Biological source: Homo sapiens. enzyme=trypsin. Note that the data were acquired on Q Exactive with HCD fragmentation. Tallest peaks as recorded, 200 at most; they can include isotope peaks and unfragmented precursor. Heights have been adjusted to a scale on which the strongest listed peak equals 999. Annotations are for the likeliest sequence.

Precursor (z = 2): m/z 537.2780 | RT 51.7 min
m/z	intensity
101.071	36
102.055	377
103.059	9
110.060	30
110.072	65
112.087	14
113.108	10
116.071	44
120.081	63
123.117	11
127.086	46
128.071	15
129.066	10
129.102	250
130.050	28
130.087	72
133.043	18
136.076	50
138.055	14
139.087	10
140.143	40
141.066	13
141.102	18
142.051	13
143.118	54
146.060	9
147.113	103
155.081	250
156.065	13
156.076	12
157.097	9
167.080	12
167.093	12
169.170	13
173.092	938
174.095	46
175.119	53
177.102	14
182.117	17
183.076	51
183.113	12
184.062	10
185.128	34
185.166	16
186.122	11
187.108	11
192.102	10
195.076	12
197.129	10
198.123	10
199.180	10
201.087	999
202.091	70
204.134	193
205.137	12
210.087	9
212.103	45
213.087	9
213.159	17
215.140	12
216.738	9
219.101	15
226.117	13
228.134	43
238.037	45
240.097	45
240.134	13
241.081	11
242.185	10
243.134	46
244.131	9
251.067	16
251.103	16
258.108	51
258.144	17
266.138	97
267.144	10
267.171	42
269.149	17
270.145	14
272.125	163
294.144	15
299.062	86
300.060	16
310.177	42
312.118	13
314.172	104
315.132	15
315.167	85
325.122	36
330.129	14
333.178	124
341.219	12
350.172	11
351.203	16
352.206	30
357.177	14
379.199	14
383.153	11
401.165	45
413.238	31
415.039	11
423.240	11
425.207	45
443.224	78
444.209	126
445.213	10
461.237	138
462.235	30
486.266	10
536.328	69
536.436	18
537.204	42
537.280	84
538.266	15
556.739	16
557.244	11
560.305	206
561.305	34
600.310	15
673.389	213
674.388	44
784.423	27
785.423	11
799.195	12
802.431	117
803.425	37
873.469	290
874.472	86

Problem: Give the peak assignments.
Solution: 147.113 -> y1 +K, 204.134 -> y2 +G, 333.178 -> y3 +E, 461.237 -> y4 +Q, 560.305 -> y5 +V, 673.389 -> y6 +L, 802.431 -> y7 +E, 873.469 -> y8 +A, 201.087 -> b2 +AE, 272.125 -> b3 +A, 401.165 -> b4 +E, 129.102 -> y1-H2O, 130.087 -> y1-NH3, 186.122 -> y2-H2O, 187.108 -> y2-NH3, 315.167 -> y3-H2O, 443.224 -> y4-H2O, 444.209 -> y4-NH3, 784.423 -> y7-H2O, 183.076 -> b2-H2O, 383.153 -> b4-H2O, 173.092 -> a2, 244.131 -> a3, 537.280 -> precursor++, 185.166 -> internal LV-CO, 213.159 -> internal LV, 215.140 -> internal EL-CO, 228.134 -> internal VQ, 240.097 -> internal QE-H2O, 243.134 -> internal EL, 258.108 -> internal QE, 312.118 -> internal EAE-H2O, 314.172 -> internal AEL, 315.132 -> internal QEG, 330.129 -> internal EAE, 341.219 -> internal LVQ, 357.177 -> internal VQE, 413.238 -> internal AELV, 101.071 -> immonium Q, 102.055 -> immonium E, 103.059 -> immonium E isotope, 174.095 -> a2 isotope, 202.091 -> b2 isotope, 205.137 -> y2 isotope, 445.213 -> y4-NH3 isotope, 561.305 -> y5 isotope, 674.388 -> y6 isotope, 785.423 -> y7-H2O isotope, 874.472 -> y8 isotope

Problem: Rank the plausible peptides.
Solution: AEAELVQEGK - high, 99%